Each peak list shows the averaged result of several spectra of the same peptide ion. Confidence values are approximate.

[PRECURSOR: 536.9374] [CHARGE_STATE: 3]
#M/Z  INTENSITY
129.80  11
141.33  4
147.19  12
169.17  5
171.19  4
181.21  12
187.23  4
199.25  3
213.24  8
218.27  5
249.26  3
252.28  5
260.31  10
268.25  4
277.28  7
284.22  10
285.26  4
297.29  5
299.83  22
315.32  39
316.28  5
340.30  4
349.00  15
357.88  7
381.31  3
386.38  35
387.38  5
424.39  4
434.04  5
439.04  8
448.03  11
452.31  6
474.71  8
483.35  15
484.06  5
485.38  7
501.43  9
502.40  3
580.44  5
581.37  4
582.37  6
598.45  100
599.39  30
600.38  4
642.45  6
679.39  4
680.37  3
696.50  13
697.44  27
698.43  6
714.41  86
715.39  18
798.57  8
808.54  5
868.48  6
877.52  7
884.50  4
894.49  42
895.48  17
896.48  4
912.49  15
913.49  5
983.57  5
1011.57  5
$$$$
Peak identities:
147.19,y1 +K
218.27,y2 +A
315.32,y3 +P
386.38,y4 +A
501.43,y5 +D
598.45,y6 +P
299.83,y6^2
697.44,y7 +V
798.57,y8 +T
485.38,b4
714.41,b6 +ND
912.49,b8 +PT
1011.57,b9 +V
297.29,y3-H2O
483.35,y5-H2O
580.44,y6-H2O
877.52,y9-H2O
268.25,b2-NH3
582.37,b5-NH3
894.49,b8-H2O
696.50,b13^2 or b6-H2O
387.38,y4 iso1
502.40,y5 iso1
698.43,y7 iso1
715.39,b6 iso1
895.48,b8-H2O iso1
913.49,b8 iso1
Call: QRAENDPTVPDAPAK 99%
Molecular formula: C67H109N21O25 | Intensity explained: 68% | Cleavages seen: 10 of 14 | Stretches of unproven order: Q1-E4, N5-D6

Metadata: The biological source of the sample is Zea mays. Fragmented by HCD. Fragments were measured at unit resolution, so match them within 0.5 m/z.